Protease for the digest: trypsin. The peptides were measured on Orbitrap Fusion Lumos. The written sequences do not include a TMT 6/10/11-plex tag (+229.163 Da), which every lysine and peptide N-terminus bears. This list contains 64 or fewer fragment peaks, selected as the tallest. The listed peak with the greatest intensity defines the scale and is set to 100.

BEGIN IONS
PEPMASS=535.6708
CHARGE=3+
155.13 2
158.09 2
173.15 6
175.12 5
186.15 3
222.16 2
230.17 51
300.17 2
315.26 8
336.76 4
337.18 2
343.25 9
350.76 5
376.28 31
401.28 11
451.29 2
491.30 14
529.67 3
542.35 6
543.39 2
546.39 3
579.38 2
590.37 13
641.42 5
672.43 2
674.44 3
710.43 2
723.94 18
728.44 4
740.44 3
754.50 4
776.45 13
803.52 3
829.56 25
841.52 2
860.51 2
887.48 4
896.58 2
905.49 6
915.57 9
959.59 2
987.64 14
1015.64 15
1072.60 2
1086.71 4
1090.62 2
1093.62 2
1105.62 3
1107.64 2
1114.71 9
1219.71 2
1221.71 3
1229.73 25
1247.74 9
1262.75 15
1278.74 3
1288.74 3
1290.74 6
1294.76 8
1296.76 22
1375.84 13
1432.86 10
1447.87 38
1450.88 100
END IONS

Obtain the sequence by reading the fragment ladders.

Precursor m/z = 535.6708, charge = 3+, neutral mass = 1603.991 Da.

y ladder, starting at 19.018 for water plus a proton, read from the C-terminus:
y1 376.28: +357.26 = K(+229.16)
y2 491.30: +115.02 = D
y3 590.37: +99.07 = V
y4 776.45: +186.08 = W
y5 905.49: +129.04 = E
y6 1262.75: +357.26 = K(+229.16)
Gap from the last y ion to MH+: 342.25 = L/I with the terminal +229.16

b ladder as read from the N-terminus, with a proton (1.007) as the base:
b1 343.25: +342.24 = L/I with the terminal +229.16
b3 829.56: +486.31 = possibly E + K(+229.16)
b4 1015.64: +186.08 = W
b5 1114.71: +99.07 = V
b6 1229.73: +115.02 = D
Taking water and the last b ion from MH+ leaves 357.26 = K(+229.16)

Record: peptide IKEWVDK, matched; mass 1603.991 Da, calculated. Telling L from I takes more than these masses.

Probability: 0.99
Identified fragments: 230.17 is cleaved tag, 315.26 is a1, 343.25 is b1, 350.76 is b2++, 376.28 is y1, 491.30 is y2, 529.67 is prec-H2O+++, 590.37 is y3, 776.45 is y4, 829.56 is b3, 887.48 is y5-H2O, 905.49 is y5, 987.64 is a4, 1015.64 is b4, 1086.71 is a5, 1114.71 is b5, 1229.73 is b6, 1262.75 is y6